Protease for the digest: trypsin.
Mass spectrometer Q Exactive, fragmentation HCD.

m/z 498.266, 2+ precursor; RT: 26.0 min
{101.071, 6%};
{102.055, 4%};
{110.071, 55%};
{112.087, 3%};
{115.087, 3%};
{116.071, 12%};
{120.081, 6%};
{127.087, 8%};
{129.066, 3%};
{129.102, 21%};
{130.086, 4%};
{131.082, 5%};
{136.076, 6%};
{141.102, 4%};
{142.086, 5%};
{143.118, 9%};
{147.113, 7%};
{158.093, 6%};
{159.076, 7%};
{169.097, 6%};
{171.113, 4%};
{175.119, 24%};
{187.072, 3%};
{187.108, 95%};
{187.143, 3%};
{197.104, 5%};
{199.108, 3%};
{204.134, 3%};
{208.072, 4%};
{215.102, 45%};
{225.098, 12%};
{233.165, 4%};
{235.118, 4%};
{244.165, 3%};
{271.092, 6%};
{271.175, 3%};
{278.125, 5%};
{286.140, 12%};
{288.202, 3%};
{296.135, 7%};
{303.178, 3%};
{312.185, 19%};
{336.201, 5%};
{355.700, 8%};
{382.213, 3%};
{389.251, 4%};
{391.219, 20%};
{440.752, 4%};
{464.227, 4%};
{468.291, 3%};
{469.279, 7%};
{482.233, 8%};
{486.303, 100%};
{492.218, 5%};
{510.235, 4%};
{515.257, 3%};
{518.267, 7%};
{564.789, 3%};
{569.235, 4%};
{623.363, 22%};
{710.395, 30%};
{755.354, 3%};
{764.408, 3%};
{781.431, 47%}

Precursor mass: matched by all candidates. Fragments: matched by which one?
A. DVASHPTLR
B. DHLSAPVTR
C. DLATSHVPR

A (DVASHPTLR). Matched ions (b and y): 14 for A, 2 for B and 2 for C.

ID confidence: 99%
Identified fragments: 175.119 [y1+]; 288.202 [y2+]; 389.251 [y3+]; 486.303 [y4+]; 623.363 [y5+]; 312.185 [y5++]; 710.395 [y6+]; 355.700 [y6++]; 781.431 [y7+]; 391.219 [y7++]; 440.752 [y8++]; 215.102 [b2+]; 286.140 [b3+]; 510.235 [b5+]; 158.093 [y1-NH3+]; 271.175 [y2-NH3+]; 468.291 [y4-H2O+]; 469.279 [y4-NH3+]; 303.178 [y5-H2O++]; 764.408 [y7-NH3+]; 382.213 [y7-H2O++]; 492.218 [b5-H2O+]; 187.108 [a2+]; 482.233 [a5+]; 131.082 [AS-CO internal]; 143.118 [VA-CO internal]; 159.076 [AS internal]; 171.113 [VA internal]; 197.104 [SH-CO internal]; 199.108 [PT internal]; 225.098 [SH internal]; 235.118 [HP internal]; 278.125 [ASH-H2O internal]; 296.135 [ASH internal]; 110.071 [Imm-H]; 112.087 [Imm-R-NH3]